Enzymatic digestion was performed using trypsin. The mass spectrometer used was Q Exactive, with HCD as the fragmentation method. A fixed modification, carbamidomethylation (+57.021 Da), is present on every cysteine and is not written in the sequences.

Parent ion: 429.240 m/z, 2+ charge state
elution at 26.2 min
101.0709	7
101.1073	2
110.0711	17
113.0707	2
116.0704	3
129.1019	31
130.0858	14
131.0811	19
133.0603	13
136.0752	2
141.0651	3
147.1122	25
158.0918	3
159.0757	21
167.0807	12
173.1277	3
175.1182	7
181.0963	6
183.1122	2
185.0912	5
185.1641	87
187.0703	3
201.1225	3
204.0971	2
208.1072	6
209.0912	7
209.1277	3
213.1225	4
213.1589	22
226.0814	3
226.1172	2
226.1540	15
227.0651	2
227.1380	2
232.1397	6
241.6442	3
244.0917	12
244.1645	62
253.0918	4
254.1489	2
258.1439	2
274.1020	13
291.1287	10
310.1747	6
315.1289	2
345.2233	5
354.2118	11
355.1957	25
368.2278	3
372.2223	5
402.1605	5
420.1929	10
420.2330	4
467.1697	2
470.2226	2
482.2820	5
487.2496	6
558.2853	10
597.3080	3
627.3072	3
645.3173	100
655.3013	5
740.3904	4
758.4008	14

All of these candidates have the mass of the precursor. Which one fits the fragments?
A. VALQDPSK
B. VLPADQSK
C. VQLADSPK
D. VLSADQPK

D - VLSADQPK. Tally of matched b and y ions: 2 for A, 4 for B, 3 for C and 8 for D.

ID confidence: 99%
Fragment annotation: 645.3173 = y6+, 185.1641 = a2+, 244.1645 = y2+, 129.1019 = y1-H2O+, 147.1122 = y1+, 355.1957 = y3-NH3+, 213.1589 = b2+, 159.0757 = internal-SA, 131.0811 = internal-SA-CO, 226.1540 = y2-H2O+, 758.4008 = y7+, 130.0858 = y1-NH3+, 274.1020 = internal-SAD, 244.0917 = internal-DQ, 354.2118 = y3-H2O+, 558.2853 = y5+, 101.0709 = immonium Q, 487.2496 = y4+, 402.1605 = internal-SADQ, 372.2223 = y3+, 420.2330 = prec-H2O++, 740.3904 = y7-H2O+, 141.0651 = internal-SA-H2O, 201.1225 = internal-LS, 627.3072 = y6-H2O+, 173.1277 = internal-LS-CO, 187.0703 = internal-AD, 226.1172 = internal-QP, 183.1122 = internal-LS-H2O, 227.1380 = y2-NH3+, 101.1073 = immonium K, 315.1289 = internal-ADQ, 470.2226 = y4-NH3+